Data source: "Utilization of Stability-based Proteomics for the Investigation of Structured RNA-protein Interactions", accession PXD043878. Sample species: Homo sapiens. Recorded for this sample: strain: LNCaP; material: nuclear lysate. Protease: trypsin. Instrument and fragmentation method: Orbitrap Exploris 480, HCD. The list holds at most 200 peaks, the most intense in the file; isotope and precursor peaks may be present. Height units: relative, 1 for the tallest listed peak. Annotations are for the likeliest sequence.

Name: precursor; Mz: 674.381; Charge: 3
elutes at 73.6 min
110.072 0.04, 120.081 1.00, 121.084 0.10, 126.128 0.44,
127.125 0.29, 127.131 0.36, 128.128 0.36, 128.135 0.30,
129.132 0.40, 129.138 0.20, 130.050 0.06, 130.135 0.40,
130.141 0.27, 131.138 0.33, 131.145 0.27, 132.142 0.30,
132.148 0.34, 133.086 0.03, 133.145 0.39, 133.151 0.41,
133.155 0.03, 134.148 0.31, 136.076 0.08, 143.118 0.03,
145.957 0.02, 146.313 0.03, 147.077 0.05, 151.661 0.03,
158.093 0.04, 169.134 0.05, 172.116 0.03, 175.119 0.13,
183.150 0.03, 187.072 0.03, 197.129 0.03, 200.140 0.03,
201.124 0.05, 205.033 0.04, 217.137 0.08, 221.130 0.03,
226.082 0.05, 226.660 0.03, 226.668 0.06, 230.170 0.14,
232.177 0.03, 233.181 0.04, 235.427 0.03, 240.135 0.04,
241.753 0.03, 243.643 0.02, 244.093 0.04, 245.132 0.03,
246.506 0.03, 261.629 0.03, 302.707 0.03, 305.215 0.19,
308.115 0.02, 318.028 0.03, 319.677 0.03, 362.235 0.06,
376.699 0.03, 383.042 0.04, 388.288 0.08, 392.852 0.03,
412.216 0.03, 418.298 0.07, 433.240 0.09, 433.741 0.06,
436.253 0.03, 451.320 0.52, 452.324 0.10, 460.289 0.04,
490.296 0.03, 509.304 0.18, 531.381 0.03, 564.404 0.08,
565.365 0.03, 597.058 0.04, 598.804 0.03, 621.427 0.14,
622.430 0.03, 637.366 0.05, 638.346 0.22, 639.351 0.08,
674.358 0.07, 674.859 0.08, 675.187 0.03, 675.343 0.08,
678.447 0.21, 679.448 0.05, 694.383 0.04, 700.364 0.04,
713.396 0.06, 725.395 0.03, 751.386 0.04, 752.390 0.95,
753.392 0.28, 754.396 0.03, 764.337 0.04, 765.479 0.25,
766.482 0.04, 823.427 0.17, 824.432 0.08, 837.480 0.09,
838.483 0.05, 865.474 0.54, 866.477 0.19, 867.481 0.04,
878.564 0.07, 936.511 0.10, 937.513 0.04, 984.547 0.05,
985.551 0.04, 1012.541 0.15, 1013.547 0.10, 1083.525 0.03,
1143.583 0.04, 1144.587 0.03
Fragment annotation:
| m/z | ion |
|---|---|
| 451.320 | y1 +K(tmtpro) |
| 564.404 | y2 +L |
| 621.427 | y3 +G |
| 678.447 | y4 +G |
| 765.479 | y5 +S |
| 878.564 | y6 +L |
| 362.235 | b1 +(tmtpro)-G |
| 509.304 | b2 +F |
| 638.346 | b3 +E |
| 752.390 | b4 +N |
| 865.474 | b5 +L |
| 1012.541 | b6 +F |
| 1143.583 | b7 +M |
| 302.707 | y3-NH3++ |
| 837.480 | a5 |
| 984.547 | a6 |
| 201.124 | int. LS |
| 217.137 | int. ML-CO |
| 226.082 | int. EN-H2O |
| 244.093 | int. EN |
| 245.132 | int. ML |
| 120.081 | immonium F |
| 305.215 | cleaved tag |
| 126.128 | reporter |
| 127.125 | reporter |
| 127.131 | reporter |
| 128.128 | reporter |
| 128.135 | reporter |
| 129.132 | reporter |
| 129.138 | reporter |
| 130.135 | reporter |
| 130.141 | reporter |
| 131.138 | reporter |
| 131.145 | reporter |
| 132.142 | reporter |
| 132.148 | reporter |
| 133.145 | reporter |
| 133.151 | reporter |
| 133.155 | reporter |
| 134.148 | reporter |
| 121.084 | immonium F isotope |
| 452.324 | y1 isotope |
| 622.430 | y3 isotope |
| 639.351 | b3 isotope |
| 679.448 | y4 isotope |
| 753.392 | b4 isotope |
| 754.396 | b4 2nd isotope |
| 766.482 | y5 isotope |
| 838.483 | a5 isotope |
| 866.477 | b5 isotope |
| 867.481 | b5 2nd isotope |
| 985.551 | a6 isotope |
| 1013.547 | b6 isotope |
| 1144.587 | b7 isotope |
Best match: (tmtpro)-GFENLFMLSGGLK(tmtpro) [0.99]
Modified residues: a TMTpro tag on the N-terminus and a TMTpro tag on K13
Molecular formula: C81[13C]14H151N17[15N]4O24S
Explained intensity: 79%
Backbone bonds with an ion: 12 of 12
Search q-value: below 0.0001
Protein: Centrosomal protein of 41 kDa (CEP41, Q9BYV8)
Position in protein: 243-255
Measured neutral mass: 2020.121 Da